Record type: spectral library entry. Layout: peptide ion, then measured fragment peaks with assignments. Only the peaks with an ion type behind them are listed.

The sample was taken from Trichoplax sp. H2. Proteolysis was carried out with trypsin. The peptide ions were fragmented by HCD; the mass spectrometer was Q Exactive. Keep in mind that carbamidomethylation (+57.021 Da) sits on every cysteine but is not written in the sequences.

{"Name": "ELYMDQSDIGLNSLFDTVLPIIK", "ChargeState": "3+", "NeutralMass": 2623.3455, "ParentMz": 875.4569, "moz": [183.149, 184.071, 201.123, 202.082, 211.143, 215.138, 225.121, 243.133, 260.196, 297.156, 315.165, 324.228, 372.187, 373.279, 388.186, 406.196, 410.136, 446.149, 470.332, 583.418, 634.253, 682.483, 780.327, 783.533, 898.556, 982.383, 1045.623, 1095.459, 1158.697], "y": [125, 67, 60, 29, 175, 211, 67, 233, 244, 38, 62, 113, 64, 29, 161, 140, 86, 29, 999, 267, 60, 130, 30, 149, 292, 80, 421, 71, 37], "ion": ["int(LP-CO)", "int(NS-H2O)", "int(SL)", "int(NS)", "int(LP)", "a2", "b2-H2O", "b2", "y2", "int(LNS-H2O)", "int(LNS)", "int(LPI)", "int(GLNS)", "y3", "b3-H2O", "b3", "int(YMD)", "int(DQSD)", "y4", "y5", "b5-H2O", "y6", "b6", "y7", "y8", "b8", "y9", "b9", "y10"]}
Confidence in the match: 99%